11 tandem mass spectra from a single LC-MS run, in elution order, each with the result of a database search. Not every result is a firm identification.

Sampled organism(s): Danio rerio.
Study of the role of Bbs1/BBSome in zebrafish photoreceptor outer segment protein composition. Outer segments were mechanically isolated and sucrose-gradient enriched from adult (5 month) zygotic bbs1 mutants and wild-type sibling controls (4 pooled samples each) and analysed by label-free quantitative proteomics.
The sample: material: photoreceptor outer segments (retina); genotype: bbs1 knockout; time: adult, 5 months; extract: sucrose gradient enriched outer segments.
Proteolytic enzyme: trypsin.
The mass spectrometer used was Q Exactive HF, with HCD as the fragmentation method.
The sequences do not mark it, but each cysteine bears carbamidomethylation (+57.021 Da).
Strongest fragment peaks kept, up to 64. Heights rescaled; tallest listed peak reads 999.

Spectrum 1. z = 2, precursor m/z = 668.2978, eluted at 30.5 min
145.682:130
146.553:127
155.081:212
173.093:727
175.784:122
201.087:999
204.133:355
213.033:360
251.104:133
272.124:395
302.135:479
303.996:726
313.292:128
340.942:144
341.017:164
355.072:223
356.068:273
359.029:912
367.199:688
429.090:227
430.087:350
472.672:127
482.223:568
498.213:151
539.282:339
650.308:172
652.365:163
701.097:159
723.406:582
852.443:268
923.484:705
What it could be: no reliable match

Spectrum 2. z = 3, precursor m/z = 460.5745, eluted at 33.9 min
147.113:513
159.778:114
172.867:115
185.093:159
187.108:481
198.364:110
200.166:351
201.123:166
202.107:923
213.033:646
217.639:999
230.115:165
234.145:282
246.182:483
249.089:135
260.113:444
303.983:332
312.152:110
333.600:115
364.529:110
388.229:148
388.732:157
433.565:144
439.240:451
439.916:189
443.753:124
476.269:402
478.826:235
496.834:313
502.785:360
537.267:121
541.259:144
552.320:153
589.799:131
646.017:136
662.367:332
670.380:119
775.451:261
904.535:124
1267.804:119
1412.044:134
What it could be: unassigned

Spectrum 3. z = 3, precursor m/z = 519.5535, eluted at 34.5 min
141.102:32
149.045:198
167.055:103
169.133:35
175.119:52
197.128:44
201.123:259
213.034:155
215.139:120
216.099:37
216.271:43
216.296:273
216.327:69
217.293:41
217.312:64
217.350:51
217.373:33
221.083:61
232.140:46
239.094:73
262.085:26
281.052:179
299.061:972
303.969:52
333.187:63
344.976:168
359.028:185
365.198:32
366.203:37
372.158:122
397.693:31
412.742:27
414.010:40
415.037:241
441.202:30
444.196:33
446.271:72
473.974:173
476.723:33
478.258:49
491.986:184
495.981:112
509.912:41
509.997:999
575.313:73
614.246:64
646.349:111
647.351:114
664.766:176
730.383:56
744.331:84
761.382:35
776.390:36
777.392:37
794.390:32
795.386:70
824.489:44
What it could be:
1. DITCDAHYENYR - probable
Mods: only the fixed ones
Intensity explained: 11%
Bonds covered: 6 of 11
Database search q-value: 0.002
Ion assignments: 201.12 [a2] | 664.77 [y10(2+)] | 744.33 [y5] | 614.25 [y9(2+)] | 175.12 [y1] | 476.72 [y7(2+)] | 441.20 [y6(2+)]
Probable co-eluting peptide: EIM(+15.99)AELTGR, 2+, precursor 518.26. Ions: 232.14 [y2] | 333.19 [y3] | 446.27 [y4] | 575.31 [y5] | 646.35 [y6]

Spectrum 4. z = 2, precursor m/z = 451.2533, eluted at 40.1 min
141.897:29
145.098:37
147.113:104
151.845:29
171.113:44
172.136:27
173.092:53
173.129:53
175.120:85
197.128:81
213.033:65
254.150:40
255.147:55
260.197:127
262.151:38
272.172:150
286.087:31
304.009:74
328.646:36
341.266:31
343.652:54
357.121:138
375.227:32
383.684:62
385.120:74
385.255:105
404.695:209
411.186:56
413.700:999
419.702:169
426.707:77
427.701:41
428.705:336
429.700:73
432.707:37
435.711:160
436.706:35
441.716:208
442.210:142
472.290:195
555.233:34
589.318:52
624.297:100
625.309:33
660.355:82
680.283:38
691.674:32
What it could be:
1. QLADVDLK - probable
Mods: none
Intensity explained: 12%
Bonds covered: 5 of 7
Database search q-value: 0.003
Ion assignments: 260.20 [y2] | 147.11 [y1] | 624.30 [b6-18] | 660.36 [y6] | 411.19 [b4-17] | 589.32 [y5] | 375.23 [y3]

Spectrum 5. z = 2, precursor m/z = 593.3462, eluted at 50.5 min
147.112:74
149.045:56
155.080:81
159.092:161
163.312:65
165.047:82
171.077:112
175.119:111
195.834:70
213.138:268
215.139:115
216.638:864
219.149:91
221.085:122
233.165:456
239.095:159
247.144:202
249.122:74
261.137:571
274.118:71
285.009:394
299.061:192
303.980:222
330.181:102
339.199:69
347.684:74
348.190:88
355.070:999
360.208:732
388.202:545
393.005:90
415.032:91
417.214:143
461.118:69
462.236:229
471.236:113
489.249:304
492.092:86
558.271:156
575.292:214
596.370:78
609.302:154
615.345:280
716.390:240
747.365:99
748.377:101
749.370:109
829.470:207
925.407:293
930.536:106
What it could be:
1. AALTLTPSAVNK - probable
Mods: none
Intensity explained: 9%
Bonds covered: 5 of 11
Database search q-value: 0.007
Ion assignments: 615.35 [y6] | 716.39 [y7] | 829.47 [y8] | 930.54 [y9] | 147.11 [y1] | 339.20 [b4-18]

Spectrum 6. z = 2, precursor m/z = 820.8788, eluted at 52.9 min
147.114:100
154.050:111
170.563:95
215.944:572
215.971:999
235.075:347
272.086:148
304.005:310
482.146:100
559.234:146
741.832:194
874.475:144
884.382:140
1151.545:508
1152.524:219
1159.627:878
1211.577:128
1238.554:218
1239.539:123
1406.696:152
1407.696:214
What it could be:
1. SM(+15.99)SCPSTGLSEEVLK - probable
Mods: oxidation on M2
Intensity explained: 33%
Bonds covered: 4 of 14
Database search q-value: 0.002
Ion assignments: 1159.63 [y11] | 235.08 [b2] | 1407.70 [y13 M+1] | 1406.70 [y13] | 874.48 [y8] | 482.15 [b4] | 147.11 [y1]

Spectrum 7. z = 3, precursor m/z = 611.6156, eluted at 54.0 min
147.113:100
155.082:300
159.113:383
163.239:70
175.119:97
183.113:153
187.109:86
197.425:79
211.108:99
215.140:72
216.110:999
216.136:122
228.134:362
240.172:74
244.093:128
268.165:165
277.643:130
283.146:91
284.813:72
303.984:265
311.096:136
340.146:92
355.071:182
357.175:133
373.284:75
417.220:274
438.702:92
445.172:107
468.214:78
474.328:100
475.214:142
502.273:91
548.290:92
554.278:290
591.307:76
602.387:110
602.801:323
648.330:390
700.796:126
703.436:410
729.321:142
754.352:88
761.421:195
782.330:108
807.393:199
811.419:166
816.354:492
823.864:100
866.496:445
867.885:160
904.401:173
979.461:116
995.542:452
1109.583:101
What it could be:
1. SVAMHTNYLSSCSFTK - favoured
Ion assignments: 816.35 [y7] | 159.11 [a2] | 904.40 [b8] | 729.32 [y6] | 147.11 [y1] | 823.86 [y14(2+)] | 187.11 [b2]
Probable co-eluting peptide: LNEYTQTILK, 2+, precursor 611.84. Ions: 228.13 [b2] | 357.18 [b3] | 373.28 [y3] | 474.33 [y4] | 602.39 [y5] | 703.44 [y6] | 866.50 [y7] | 995.54 [y8] | 1109.58 [y9]

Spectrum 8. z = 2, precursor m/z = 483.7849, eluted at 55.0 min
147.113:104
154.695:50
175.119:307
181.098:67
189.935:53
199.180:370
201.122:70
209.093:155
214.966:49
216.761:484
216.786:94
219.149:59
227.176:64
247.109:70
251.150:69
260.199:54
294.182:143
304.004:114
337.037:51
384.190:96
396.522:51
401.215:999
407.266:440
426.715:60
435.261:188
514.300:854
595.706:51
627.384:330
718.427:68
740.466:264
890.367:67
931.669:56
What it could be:
1. EPLIIPER - secure
Mods: none
Intensity explained: 61%
Bonds covered: 5 of 7
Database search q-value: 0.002
Ion assignments: 401.22 [y3] | 514.30 [y4] | 199.18 [internal LI-28] | 627.38 [y5] | 175.12 [y1] | 740.47 [y6] | 435.26 [b4-18] | 209.09 [b2-18] | 384.19 [y3-17] | 227.18 [internal LI]

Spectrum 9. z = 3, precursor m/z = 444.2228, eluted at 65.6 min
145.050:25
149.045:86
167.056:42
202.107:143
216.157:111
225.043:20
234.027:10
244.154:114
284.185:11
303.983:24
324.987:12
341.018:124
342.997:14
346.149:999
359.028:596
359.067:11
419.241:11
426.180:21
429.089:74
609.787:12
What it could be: not identified

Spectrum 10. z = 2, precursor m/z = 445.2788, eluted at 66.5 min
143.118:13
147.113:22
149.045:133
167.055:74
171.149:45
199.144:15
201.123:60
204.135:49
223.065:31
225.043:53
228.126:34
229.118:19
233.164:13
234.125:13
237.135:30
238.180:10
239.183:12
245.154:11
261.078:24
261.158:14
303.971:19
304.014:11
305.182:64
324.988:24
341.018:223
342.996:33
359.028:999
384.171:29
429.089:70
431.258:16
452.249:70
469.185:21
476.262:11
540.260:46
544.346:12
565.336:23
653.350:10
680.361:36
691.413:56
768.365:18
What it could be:
1. VVFLGNIK - favoured
Ion assignments: 691.41 [y6] | 171.15 [a2] | 147.11 [y1] | 431.26 [y4] | 199.14 [b2] | 544.35 [y5]

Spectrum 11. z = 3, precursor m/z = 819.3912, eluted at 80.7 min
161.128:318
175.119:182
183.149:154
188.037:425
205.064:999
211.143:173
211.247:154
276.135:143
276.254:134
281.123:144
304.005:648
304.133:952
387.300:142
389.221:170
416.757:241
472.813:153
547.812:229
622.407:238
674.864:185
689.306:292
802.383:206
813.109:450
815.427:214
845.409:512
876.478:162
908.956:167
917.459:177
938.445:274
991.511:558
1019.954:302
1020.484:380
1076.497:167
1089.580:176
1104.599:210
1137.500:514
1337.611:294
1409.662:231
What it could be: no reliable match